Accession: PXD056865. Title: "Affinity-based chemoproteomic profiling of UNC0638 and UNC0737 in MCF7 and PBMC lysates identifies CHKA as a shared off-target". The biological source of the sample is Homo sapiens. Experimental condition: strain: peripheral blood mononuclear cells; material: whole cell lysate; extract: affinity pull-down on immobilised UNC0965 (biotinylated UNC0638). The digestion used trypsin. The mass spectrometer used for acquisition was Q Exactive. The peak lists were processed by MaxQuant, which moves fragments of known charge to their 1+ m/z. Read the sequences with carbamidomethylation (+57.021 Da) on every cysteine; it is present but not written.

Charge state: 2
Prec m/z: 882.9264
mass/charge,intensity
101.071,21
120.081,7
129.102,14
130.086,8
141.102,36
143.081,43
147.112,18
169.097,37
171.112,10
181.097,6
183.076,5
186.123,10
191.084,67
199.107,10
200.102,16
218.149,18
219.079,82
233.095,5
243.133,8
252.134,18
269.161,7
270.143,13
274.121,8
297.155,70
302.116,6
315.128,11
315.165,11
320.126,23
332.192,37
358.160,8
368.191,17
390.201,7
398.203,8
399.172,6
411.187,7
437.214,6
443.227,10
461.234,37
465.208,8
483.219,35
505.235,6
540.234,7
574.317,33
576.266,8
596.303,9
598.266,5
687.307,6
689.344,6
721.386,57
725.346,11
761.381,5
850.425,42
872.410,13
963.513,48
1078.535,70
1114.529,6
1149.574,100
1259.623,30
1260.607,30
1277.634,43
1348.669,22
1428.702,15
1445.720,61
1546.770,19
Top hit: SMTPAQADLEFLENAK
Confidence: confident
Modifications: none
Calculated mass: 1763.8400 Da
Precursor mass error: -1.0 ppm
Explained intensity: 89%
Backbone bonds with an ion: 14 of 15
From protein: Protein 4.1 (EPB41, P11171)
Residues: 376-391
Measured neutral mass: 1763.838 Da
Order taken from the database: S1-M2
Fragment matches:
1149.574: y10
219.079: b2
297.155: internal PAQ
1078.535: y9
191.084: a2
1445.720: y13
721.386: y6
963.513: y8
1277.634: y11
850.425: y7
169.097: internal PA
461.234: y4
332.192: y3
141.102: internal PA-CO
483.219: internal PAQAD
574.317: y5
1260.607: y11-NH3
1259.623: y11-H2O
320.126: b3
1348.669: y12
101.071: Imm-Q
1546.770: y14
218.149: y2
252.134: internal TPA-H2O
147.112: y1
368.191: internal PAQA
200.102: internal AQ
1428.702: y13-NH3
129.102: y1-H2O
270.143: internal TPA
315.165: y3-NH3
315.128: internal QAD
199.107: internal TP
443.227: y4-H2O
171.112: internal TP-CO
596.303: internal PAQADL
243.133: internal LE
398.203: internal TPAQ
130.086: y1-NH3
358.160: internal DLE
120.081: Imm-F
390.201: internal LEF
181.097: internal TP-H2O
687.307: b7
399.172: b4-H2O
302.116: b3-H2O
598.266: b6-H2O
233.095: internal MT